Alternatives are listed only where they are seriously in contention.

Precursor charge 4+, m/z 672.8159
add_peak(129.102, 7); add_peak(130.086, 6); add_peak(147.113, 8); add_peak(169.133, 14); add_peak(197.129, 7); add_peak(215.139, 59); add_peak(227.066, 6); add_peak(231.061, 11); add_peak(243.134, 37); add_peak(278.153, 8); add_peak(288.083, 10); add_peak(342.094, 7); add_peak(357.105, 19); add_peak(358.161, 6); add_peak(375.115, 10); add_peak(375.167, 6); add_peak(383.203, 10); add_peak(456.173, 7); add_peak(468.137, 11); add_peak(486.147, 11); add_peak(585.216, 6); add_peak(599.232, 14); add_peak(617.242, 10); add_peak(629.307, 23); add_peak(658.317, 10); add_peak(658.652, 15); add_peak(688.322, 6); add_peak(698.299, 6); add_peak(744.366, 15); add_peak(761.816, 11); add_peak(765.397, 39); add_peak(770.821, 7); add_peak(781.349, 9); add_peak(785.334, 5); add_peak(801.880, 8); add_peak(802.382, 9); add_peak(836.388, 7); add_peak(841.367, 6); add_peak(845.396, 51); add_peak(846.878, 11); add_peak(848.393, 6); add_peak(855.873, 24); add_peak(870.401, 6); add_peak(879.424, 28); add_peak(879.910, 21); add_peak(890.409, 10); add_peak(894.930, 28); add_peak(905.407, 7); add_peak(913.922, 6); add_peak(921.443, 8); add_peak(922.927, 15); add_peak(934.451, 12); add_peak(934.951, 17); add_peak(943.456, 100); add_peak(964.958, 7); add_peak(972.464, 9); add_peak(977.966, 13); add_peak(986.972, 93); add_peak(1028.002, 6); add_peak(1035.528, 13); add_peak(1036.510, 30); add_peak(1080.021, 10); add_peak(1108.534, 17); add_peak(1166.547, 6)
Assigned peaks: 147.113 is y1, 278.153 is y2, 765.397 is y6, 383.203 is y6(2+), 1035.528 is y9, 801.880 is y14(2+), 845.396 is y15(2+), 894.930 is y16(2+), 943.456 is y17(2+), 986.972 is y18(2+), 1036.510 is y19(2+), 1080.021 is y20(2+), 1108.534 is y21(2+), 243.134 is b2, 358.161 is b3, 617.242 is b6, 129.102 is y1-H2O, 130.086 is y1-NH3, 836.388 is y15-H2O(2+), 934.451 is y17-H2O(2+), 934.951 is y17-NH3(2+), 977.966 is y18-H2O(2+), 1028.002 is y19-NH3(2+), 599.232 is b6-H2O, 698.299 is b7-H2O, 785.334 is b8-H2O, 215.139 is a2, 169.133 is internal PV-CO, 197.129 is internal PV, 231.061 is internal DD, 288.083 is internal DDG, 375.115 is internal DDGS, 375.167 is internal PNY, 802.382 is y14(2+) isotope
Assignment: IEDDGSVSPVSDISTLGVNPNYLMK with a calcium ion in place of two protons (+37.947 Da); the site is not settled [probable, 90%]

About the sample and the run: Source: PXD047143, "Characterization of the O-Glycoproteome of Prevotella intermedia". The specimen is from Prevotella intermedia ATCC 25611 = DSM 20706. The sample: strain: ATCC 25611. Peptides were produced with trypsin as the protease. Instrument: Orbitrap Fusion Lumos.